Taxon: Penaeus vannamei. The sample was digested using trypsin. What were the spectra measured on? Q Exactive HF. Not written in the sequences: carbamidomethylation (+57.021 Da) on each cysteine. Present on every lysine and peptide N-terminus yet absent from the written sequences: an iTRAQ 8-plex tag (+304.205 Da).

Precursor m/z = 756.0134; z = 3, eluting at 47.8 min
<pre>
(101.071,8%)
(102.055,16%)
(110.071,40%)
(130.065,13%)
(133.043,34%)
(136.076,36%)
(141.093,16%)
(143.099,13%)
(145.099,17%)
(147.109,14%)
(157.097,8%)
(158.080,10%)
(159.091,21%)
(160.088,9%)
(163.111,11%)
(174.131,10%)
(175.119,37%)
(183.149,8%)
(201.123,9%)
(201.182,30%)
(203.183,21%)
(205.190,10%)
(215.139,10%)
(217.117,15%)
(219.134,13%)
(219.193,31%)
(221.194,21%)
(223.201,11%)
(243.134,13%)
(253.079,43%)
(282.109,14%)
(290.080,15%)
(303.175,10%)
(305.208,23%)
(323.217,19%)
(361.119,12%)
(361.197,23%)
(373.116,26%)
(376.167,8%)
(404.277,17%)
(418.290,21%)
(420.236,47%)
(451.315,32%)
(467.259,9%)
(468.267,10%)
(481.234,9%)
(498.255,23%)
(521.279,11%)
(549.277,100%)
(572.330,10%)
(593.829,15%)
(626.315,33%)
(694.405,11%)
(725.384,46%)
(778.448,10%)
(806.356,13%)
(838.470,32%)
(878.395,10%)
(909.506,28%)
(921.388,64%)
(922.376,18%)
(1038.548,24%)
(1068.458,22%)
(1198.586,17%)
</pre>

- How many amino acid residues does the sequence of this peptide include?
  A total of 15 residues.

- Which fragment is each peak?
  175.119,y1 +R
361.197,y2 +W
498.255,y3 +H
626.315,y4 +Q
725.384,y5 +V
838.470,y6 +I
909.506,y7 +A
1038.548,y8 +E
1198.586,y9 +C
420.236,b1 +D
549.277,b2 +E
806.356,b4 +PC
921.388,b5 +D
1068.458,b6 +F
481.234,y3-NH3
521.279,a2
290.080,int CE
361.119,int CEA
373.116,int PCD
101.071,immonium Q
102.055,immonium E
110.071,immonium H
133.043,immonium C(cam)
159.091,immonium W

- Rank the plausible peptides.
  {"DEPCDFCEAIVQHWR": "99%"}

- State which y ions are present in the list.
  y1, y2, y3, y4, y5, y6, y7, y8 and y9.

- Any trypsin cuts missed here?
  No, none.

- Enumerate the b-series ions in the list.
  b1, b2, b4, b5 and b6.

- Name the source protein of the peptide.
  Pulmonary surfactant-associated protein B (C7M84_011290, A0A423UA78), residues 271 to 285; the same sequence is also encoded elsewhere (other genes: 1).